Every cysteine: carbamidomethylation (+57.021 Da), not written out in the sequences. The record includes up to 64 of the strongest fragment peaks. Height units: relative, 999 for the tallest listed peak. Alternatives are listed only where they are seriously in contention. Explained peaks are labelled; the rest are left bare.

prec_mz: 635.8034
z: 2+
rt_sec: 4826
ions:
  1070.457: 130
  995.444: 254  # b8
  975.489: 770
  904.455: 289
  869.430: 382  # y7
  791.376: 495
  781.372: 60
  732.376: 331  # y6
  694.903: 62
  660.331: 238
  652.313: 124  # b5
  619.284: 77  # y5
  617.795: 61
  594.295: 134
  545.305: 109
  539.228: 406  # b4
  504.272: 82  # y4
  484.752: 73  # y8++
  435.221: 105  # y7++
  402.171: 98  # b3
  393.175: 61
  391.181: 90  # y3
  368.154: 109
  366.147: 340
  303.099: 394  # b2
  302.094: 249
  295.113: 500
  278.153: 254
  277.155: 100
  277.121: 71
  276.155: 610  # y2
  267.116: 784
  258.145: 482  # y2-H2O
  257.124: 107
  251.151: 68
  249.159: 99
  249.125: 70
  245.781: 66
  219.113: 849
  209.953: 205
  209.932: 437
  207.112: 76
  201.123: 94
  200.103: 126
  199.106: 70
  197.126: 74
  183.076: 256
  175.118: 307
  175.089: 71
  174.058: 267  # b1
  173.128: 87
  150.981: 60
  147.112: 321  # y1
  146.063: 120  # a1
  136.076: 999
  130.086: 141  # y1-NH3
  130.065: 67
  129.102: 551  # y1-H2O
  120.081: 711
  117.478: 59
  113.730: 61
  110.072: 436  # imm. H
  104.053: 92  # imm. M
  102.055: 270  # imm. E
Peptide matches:
- [Acetyl]-MEVHIDLDEK: 0.99
Modifications: acetylation on the N-terminus
Formula: C54H87N13O20S
Share of listed intensity explained: 37%
Precursor neutral mass: 1269.592 Da

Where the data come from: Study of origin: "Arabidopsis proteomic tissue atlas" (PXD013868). The sample was sourced from Arabidopsis thaliana. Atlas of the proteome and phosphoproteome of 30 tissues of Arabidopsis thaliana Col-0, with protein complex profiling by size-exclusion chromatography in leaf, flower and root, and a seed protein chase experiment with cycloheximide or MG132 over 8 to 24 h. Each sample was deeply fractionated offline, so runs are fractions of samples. Sample details: strain: Columbia-0; genotype: wild type. Peptides were generated by digestion with trypsin. The mass spectrometer used was Q Exactive HF, with HCD as the fragmentation method.